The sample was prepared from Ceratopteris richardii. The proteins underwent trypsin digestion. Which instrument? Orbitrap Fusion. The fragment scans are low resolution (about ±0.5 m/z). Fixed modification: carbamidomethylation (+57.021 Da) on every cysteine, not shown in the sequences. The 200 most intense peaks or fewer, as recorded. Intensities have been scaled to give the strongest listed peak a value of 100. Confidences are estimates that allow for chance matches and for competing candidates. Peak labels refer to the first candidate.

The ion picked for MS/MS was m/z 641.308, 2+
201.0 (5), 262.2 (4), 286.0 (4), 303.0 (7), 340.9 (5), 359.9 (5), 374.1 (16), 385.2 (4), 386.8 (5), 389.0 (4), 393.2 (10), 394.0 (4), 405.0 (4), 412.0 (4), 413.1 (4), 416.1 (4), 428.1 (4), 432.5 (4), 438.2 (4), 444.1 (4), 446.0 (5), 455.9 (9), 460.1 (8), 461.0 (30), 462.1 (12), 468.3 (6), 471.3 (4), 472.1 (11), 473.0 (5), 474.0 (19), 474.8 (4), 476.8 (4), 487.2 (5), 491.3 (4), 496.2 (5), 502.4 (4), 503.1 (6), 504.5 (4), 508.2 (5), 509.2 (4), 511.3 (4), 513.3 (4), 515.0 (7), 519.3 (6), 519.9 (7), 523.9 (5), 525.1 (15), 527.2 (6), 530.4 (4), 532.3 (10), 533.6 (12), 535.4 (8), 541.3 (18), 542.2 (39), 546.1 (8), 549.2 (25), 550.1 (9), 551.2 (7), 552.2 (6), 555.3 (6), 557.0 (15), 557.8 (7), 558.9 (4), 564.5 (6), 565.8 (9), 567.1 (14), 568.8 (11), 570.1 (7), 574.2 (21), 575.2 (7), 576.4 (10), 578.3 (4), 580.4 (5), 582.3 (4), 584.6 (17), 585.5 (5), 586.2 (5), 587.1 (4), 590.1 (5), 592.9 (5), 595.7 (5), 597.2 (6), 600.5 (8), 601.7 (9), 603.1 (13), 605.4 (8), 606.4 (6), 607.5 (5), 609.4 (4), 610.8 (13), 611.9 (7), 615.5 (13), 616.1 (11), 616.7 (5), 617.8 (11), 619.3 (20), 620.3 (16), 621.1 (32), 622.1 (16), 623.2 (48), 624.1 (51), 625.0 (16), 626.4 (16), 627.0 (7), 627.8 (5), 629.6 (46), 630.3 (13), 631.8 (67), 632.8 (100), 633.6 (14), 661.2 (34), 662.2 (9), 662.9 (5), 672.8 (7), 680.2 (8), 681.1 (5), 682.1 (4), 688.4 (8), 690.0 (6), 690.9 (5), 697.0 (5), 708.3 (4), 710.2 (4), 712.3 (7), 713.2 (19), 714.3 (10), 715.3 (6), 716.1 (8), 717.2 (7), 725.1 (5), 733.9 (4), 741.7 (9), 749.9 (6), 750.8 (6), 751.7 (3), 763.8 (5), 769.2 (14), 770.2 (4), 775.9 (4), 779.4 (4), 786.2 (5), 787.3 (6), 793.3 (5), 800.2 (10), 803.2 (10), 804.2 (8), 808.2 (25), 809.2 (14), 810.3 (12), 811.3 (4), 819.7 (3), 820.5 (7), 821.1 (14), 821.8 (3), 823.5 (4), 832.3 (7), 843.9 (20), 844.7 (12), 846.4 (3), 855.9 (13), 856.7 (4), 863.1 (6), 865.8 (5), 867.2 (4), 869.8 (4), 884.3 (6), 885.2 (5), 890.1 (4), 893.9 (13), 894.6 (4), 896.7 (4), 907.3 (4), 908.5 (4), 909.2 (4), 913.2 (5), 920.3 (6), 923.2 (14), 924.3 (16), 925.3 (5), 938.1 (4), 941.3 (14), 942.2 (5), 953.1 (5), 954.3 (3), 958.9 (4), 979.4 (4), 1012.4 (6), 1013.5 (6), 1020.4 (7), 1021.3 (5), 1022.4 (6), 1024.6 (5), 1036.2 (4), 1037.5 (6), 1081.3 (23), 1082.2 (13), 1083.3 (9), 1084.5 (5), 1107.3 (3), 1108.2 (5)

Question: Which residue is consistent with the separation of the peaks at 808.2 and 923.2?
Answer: Spacing 115.0 -> aspartate (D), residue mass 115.0.

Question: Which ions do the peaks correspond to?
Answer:
ion	m/z
y2	303.0
y3	374.1
b5-H2O	455.9
y4	461.0
b5	474.0
b5 iso1	474.8
y10(2+)	541.3
y5	574.2
y5 iso1	575.2
b6-H2O	603.1
b6	621.1
b6 iso1	622.1
parent-H2O(2+)	631.8
y6	661.2
y6 iso1	662.2
b8-H2O	803.2
y7	808.2
y7 iso1	809.2
b8	821.1
y8	923.2
y10	1081.3
y10 iso1	1082.2
b11	1107.3

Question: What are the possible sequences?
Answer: AEGTDFSLSAQR [99%]

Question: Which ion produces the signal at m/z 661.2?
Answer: That's y6 at m/z 661.2, in other words the last 6 residues (SLSAQR), charge 1+.

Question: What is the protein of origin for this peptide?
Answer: Amine oxidase (KP509_03G019200, A0A8T2V1Z6), residues 274 to 285.

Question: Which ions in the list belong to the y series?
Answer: y2, y3, y4, y5, y6, y7, y8 and y10.

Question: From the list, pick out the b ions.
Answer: b5, b6, b8 and b11.